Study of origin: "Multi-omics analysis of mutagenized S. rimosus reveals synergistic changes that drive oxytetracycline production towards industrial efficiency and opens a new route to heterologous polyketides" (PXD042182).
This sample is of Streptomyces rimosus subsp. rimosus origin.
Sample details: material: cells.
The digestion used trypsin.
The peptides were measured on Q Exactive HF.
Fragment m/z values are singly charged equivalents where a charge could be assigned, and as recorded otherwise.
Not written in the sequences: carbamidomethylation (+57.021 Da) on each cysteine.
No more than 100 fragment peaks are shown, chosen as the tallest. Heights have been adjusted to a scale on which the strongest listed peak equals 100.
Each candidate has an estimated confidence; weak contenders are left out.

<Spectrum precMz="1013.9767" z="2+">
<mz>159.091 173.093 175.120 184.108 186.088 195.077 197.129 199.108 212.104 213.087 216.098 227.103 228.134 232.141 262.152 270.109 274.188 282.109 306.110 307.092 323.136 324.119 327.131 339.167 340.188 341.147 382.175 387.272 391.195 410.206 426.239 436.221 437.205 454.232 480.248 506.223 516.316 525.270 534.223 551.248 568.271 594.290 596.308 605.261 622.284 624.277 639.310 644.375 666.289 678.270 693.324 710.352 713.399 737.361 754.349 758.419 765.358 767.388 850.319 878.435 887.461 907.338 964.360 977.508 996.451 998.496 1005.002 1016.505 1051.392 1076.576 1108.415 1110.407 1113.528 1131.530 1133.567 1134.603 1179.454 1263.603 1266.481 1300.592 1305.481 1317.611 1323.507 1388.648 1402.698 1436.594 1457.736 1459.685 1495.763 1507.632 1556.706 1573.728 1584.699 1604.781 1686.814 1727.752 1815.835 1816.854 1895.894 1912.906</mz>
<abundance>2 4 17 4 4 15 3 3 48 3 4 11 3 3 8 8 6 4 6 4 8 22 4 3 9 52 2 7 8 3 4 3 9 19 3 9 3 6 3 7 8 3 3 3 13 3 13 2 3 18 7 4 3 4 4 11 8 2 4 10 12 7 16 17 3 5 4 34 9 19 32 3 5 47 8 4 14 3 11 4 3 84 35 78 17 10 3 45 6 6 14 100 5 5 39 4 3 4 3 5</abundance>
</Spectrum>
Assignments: 175.120 is y1 +R, 274.188 is y2 +V, 387.272 is y3 +I, 516.316 is y4 +E, 644.375 is y5 +Q, 758.419 is y6 +N, 887.461 is y7 +E, 1016.505 is y8 +E, 1131.530 is y9 +D, 1317.611 is y10 +W, 1388.648 is y11 +A, 1459.685 is y12 +A, 1573.728 is y13 +N, 1686.814 is y14 +I, 1912.906 is y16 +PE, 212.104 is b2 +NP, 341.147 is b3 +E, 454.232 is b4 +I, 568.271 is b5 +N, 639.310 is b6 +A, 710.352 is b7 +A, 998.496 is y8-H2O, 1113.528 is y9-H2O, 1300.592 is y10-NH3, 1556.706 is y13-NH3, 1895.894 is y16-NH3, 195.077 is b2-NH3, 323.136 is b3-H2O, 324.119 is b3-NH3, 436.221 is b4-H2O, 437.205 is b4-NH3, 551.248 is b5-NH3, 622.284 is b6-NH3, 693.324 is b7-NH3, 184.108 is a2, 426.239 is a4, 186.088 is int. NA, 199.108 is int. PE-CO, 227.103 is int. PE, 228.134 is int. IN, 340.188 is int. PEI, 525.270 is int. PEINA, 596.308 is int. PEINAA, 159.091 is Imm-W
Proposed sequence: NPEINAAWDEENQEIVR - high
Mods: none
Chemical formula: C86H131N25O32
Precursor mass error: -0.2 ppm
Share of listed intensity explained: 67%
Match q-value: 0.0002
Source protein: Dihydrolipoamide acetyltransferase component of pyruvate dehydrogenase complex (pdhC, A0ABY3Z3B4)
Residues whose order the peaks leave open: none